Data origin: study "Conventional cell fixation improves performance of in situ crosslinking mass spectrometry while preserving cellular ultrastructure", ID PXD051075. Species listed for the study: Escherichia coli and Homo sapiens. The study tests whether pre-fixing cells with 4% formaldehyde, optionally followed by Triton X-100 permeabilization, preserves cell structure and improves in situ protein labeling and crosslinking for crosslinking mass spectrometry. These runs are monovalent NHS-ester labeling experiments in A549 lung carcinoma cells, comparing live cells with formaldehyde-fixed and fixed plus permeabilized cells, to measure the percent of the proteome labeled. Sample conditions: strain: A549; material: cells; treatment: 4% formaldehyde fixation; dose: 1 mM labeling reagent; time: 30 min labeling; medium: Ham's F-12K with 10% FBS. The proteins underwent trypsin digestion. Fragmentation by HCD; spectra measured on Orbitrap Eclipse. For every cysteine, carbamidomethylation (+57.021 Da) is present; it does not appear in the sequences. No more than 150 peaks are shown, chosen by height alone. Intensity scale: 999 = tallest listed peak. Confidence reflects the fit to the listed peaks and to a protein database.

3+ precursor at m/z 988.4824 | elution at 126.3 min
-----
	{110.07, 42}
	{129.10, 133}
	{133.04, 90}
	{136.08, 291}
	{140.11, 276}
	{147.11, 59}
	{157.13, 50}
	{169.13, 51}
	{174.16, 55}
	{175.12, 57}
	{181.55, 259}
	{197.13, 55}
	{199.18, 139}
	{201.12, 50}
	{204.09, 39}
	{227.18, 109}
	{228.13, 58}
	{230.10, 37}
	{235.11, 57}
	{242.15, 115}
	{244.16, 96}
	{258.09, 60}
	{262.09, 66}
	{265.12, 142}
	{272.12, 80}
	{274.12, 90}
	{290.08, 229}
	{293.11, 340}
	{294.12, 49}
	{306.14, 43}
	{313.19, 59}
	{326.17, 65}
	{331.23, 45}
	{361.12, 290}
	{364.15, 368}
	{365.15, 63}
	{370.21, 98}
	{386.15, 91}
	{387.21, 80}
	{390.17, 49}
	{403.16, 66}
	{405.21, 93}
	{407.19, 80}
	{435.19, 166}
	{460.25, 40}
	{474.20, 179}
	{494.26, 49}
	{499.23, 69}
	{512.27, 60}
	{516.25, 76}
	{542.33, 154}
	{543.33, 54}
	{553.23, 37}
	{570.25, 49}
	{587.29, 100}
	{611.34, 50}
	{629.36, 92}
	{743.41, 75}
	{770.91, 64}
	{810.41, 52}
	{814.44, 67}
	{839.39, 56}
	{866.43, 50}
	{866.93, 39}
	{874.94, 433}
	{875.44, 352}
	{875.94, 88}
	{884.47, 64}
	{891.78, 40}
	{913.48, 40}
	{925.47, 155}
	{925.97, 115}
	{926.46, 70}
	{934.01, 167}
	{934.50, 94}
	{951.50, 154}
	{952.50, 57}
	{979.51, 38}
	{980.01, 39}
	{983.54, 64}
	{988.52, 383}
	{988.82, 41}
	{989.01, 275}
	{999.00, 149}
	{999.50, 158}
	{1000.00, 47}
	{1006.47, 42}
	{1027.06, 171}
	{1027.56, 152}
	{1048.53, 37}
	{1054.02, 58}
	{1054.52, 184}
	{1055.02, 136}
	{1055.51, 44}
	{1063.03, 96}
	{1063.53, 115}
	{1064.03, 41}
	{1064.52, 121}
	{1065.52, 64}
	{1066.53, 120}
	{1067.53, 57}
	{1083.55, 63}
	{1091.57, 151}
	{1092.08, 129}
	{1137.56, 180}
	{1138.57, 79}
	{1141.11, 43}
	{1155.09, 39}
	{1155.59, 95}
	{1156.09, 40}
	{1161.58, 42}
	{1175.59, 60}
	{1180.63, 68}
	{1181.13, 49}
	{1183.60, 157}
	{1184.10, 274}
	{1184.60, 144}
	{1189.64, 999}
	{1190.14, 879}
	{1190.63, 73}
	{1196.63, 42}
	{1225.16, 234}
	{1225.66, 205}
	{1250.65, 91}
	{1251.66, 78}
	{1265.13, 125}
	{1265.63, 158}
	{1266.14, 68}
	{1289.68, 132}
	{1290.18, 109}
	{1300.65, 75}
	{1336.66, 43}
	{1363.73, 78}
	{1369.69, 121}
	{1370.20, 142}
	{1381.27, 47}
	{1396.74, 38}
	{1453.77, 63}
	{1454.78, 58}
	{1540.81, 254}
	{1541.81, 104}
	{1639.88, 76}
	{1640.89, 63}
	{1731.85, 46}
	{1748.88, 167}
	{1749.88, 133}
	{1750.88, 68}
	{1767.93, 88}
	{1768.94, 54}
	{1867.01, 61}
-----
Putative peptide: YEAAYGK(prop)QFTPCQLLADHANSPNK(prop)K
ID confidence: 0.90
Alternatives: none close
Molecular formula: C132H199N35O41S
Theoretical neutral mass: 2962.4283 Da
Cleavages seen: 20 of 24
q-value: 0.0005
Taxon: Homo sapiens
Annotation: y15^2+ (874.94), b3 (364.15), y15^2+ iso1 (875.44), b2 (293.11), Y immonium (136.08), y20^2+ iso1 (1184.10), y18-NH3^2+ (1054.52), y10 (1137.56), y15 (1748.88), b4 (435.19), y17^2+ iso1 (999.50), y21^2+ iso1 (1265.63), y20^2+ (1183.60), y16^2+ (925.47), y4 (542.33), y8 (951.50), y17^2+ (999.00), y20^2+ iso2 (1184.60), a2 (265.12), y18-NH3^2+ iso1 (1055.02), y15 iso1 (1749.88), y1-H2O (129.10), y21^2+ (1265.13), y9 (1066.53), y16^2+ iso1 (925.97), y18^2+ iso1 (1063.53), GK(prop)Q internal (370.21), y18^2+ (1063.03), y19^2+ iso1 (1155.59), YGK(prop) internal (405.21), y5 (629.36), PCQ internal (386.15), y11 (1250.65), C(cam) immonium (133.04), y15^2+ iso2 (875.94), EAA internal (272.12), a4 (407.19), y10 iso1 (1138.57), y11 iso1 (1251.66), y12 (1363.73), y22^2+ (1300.65), y6 (743.41), y16^2+ iso2 (926.46), PCQL internal (499.23), y21^2+ iso2 (1266.14), y15 iso2 (1750.88), y7 (814.44), b3 iso1 (365.15), y1 (147.11), y18-H2O^2+ (1054.02), y8 iso1 (952.50), y9 iso1 (1067.53), b7 (839.39), y4 iso1 (543.33), y15-NH3^2+ (866.43), b2 iso1 (294.12), y17^2+ iso2 (1000.00), y15-NH3 (1731.85), y2 (331.23), y18-NH3^2+ iso2 (1055.51), AAY internal (306.14), H immonium (110.07), y18^2+ iso2 (1064.03), y19^2+ iso2 (1156.09), K(prop)QF internal (460.25), y19^2+ (1155.09), y15-NH3^2+ iso1 (866.93), y9-H2O (1048.53)